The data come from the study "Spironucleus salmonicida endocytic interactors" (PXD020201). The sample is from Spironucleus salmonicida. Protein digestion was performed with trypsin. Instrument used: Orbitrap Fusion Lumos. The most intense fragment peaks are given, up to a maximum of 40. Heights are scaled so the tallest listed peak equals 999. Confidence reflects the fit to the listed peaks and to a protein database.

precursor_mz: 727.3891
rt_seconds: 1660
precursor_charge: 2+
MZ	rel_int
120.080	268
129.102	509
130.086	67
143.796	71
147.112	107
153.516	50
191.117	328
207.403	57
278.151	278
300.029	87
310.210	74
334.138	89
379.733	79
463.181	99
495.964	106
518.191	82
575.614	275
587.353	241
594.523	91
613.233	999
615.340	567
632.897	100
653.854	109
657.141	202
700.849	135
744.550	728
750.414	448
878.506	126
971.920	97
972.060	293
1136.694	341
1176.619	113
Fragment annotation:
| m/z | ion |
|---|---|
| 147.112 | y1 |
| 278.151 | y2 |
| 587.353 | y5 |
| 750.414 | y6 |
| 878.506 | y7 |
| 653.854 | y11 2+ |
| 334.138 | b3 |
| 463.181 | b4 |
| 1176.619 | b10 |
| 129.102 | y1-H2O |
| 130.086 | y1-NH3 |
| 191.117 | a2 |
| 310.210 | int(PIV) |
| 120.080 | imm F |
Hits: {"FADELKYPIVMK": "99%"}
Molecular formula: C69H108N14O18S
Mass error: -3.5 ppm
Intensity explained: 40%
Cleavages seen: 8 of 11
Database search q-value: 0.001
Taxon: Spironucleus salmonicida
Neutral mass: 1452.764 Da